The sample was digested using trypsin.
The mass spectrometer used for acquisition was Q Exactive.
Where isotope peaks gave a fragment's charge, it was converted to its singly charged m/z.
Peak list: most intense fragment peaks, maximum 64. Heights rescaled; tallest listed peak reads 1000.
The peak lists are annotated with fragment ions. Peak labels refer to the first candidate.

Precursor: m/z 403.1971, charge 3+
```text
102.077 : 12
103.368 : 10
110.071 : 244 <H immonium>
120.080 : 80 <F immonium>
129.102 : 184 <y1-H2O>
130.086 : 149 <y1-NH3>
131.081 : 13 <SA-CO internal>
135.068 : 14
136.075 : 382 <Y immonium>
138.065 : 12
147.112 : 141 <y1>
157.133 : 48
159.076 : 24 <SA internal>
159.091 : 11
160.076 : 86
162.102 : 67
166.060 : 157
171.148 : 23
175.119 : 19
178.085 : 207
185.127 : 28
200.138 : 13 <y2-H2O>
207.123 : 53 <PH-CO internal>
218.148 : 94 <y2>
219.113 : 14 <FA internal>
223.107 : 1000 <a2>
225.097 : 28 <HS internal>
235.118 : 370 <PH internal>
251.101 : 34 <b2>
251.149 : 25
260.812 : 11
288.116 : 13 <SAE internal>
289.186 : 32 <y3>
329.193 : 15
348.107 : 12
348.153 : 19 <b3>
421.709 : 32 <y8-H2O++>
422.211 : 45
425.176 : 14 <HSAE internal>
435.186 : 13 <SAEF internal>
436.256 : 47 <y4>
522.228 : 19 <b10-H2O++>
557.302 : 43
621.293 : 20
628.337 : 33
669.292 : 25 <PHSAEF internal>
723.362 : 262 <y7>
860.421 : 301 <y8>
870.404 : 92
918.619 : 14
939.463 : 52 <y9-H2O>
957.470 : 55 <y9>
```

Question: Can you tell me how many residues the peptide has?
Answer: It has 11 residues.

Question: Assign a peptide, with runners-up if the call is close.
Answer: {"SYPHSAEFAAK": "high"}

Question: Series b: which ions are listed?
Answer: b2 and b3.